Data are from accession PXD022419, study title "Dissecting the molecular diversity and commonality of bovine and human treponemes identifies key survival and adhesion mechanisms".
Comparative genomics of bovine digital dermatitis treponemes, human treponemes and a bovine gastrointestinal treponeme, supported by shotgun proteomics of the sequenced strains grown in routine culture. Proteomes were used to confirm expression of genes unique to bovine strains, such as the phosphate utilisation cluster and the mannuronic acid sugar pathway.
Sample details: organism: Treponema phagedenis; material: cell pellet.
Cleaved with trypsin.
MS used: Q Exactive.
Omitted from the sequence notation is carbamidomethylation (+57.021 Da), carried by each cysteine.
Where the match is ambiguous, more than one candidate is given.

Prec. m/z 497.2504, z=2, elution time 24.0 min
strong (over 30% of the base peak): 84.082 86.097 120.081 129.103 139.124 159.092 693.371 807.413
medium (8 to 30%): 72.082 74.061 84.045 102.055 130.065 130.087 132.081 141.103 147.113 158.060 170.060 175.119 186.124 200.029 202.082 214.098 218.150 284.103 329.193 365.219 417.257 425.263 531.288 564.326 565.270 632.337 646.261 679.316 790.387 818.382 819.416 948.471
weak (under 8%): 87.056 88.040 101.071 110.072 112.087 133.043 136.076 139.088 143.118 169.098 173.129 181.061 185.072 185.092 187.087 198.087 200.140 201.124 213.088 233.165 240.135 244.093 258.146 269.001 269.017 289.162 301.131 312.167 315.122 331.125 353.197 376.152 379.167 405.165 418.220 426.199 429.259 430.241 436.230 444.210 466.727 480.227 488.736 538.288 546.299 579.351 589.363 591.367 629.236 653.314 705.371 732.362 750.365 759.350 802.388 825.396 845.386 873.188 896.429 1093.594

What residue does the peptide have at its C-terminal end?
The residue is lysine (K).

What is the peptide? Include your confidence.
WNEFNRK [99%]

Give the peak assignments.
- Imm-E-H2O, 84.05
- Imm-K-NH3, 84.08
- Imm-N, 87.06
- Imm-E, 102.06
- Imm-R-NH3, 112.09
- Imm-F, 120.08
- y1-H2O, 129.10
- y1-NH3, 130.09
- y1, 147.11
- Imm-W, 159.09
- b2-NH3, 284.10
- b2, 301.13
- y3, 417.26
- internal-FNR, 418.22
- precursor-NH3^2, 488.74
- y4, 564.33
- y5, 693.37
- y6-NH3, 790.39
- y6, 807.41
Apparently also in the isolation window: KCNNELVTTTPGR (3+), giving y1 175.12, y3 329.19, y4 430.24, y5 531.29, y6 632.34, b5 646.26, b6 759.35